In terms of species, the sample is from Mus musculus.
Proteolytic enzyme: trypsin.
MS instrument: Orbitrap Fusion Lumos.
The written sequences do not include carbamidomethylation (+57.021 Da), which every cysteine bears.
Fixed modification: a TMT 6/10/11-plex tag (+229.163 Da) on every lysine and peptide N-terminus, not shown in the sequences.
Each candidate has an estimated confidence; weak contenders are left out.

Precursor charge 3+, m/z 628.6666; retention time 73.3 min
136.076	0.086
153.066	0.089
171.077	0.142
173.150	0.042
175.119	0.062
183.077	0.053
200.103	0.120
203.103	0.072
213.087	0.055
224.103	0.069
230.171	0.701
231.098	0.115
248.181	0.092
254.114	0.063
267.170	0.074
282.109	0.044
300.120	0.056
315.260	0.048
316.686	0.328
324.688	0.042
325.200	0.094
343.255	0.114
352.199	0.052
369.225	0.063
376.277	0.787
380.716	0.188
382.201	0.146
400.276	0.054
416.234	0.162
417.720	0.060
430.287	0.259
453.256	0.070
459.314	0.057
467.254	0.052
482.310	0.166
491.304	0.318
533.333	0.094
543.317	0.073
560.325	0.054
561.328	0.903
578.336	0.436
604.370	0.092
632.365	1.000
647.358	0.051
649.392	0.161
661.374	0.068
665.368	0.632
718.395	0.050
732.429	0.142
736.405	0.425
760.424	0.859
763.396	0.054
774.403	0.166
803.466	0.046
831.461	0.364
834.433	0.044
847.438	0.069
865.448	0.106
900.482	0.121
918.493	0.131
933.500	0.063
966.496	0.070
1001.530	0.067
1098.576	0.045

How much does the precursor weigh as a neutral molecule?
From (m/z − 1.00728) × 3 we get 1882.978 Da.

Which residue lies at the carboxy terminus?
Lysine (K)

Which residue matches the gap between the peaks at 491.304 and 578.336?
Taking the difference yields 87.032, in agreement with serine (S), residue mass 87.032.

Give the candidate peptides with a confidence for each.
LSMAQASTEASSDK (near certain, 99%)

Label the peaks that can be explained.
- internal-AQ, 200.103
- internal-TE-CO, 203.103
- internal-TE-H2O, 213.087
- cleaved tag, 230.171
- internal-TE, 231.098
- a(1), 315.260
- b(1), 343.255
- y(1), 376.277
- b(2), 430.287
- y(2), 491.304
- a(3), 533.333
- b(3)-H2O, 543.317
- y(3)-H2O, 560.325
- b(3), 561.328
- y(3), 578.336
- a(4), 604.370
- b(4), 632.365
- y(4)-H2O, 647.358
- y(4), 665.368
- y(5)-H2O, 718.395
- a(5), 732.429
- y(5), 736.405
- b(5), 760.424
- a(6), 803.466
- b(6), 831.461
- y(6)-H2O, 847.438
- y(6), 865.448
- b(7)-H2O, 900.482
- b(7), 918.493
- y(7), 966.496
- b(8)-H2O, 1001.530

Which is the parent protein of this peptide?
Protein-arginine deiminase type-2 (Padi2, Q08642), residues 87 to 100.